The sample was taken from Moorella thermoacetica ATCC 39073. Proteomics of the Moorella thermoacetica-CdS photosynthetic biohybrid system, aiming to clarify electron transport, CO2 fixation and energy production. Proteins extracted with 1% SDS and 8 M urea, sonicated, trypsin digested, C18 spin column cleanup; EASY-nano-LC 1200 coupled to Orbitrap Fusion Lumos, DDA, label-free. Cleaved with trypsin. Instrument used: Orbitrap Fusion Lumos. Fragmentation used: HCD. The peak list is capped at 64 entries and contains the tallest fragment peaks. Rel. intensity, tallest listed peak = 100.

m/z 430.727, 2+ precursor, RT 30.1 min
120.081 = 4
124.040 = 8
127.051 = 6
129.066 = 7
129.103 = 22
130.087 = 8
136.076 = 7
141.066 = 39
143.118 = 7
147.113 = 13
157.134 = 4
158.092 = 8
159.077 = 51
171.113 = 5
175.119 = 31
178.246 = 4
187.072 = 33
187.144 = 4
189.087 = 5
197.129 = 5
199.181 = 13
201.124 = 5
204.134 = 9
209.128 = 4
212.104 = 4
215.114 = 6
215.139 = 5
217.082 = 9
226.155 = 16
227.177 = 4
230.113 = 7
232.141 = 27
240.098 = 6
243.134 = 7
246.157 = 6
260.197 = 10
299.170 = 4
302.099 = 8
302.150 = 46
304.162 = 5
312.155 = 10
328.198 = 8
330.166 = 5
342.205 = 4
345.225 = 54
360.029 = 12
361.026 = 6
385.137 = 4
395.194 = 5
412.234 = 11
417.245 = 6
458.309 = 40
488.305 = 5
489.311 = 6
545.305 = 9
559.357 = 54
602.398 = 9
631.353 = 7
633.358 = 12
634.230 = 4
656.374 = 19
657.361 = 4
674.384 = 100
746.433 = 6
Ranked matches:
1) GEDTLLGR	firm, 99%
Modifications: none | Calculated mass: 859.4399 Da | Explained intensity: 60% | Bonds covered: 6 of 7 | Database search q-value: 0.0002 | Observed mass: 859.439 Da | Residues whose order the peaks leave open: G1-E2
Peak annotations:
- 143.118: int(LG-CO)
- 158.092: y1-NH3
- 159.077: a2
- 171.113: int(LG)
- 175.119: y1
- 187.072: b2
- 187.144: int(TL-CO)
- 189.087: int(DT-CO)
- 197.129: int(TL-H2O)
- 199.181: int(LL-CO)
- 215.114: y2-NH3
- 215.139: int(TL)
- 217.082: int(DT)
- 227.177: int(LL)
- 232.141: y2
- 302.099: b3
- 312.155: int(DTL-H2O)
- 328.198: y3-NH3
- 330.166: int(DTL)
- 345.225: y3
- 385.137: b4-H2O
- 458.309: y4
- 559.357: y5
- 656.374: y6-H2O
- 657.361: y6-NH3
- 674.384: y6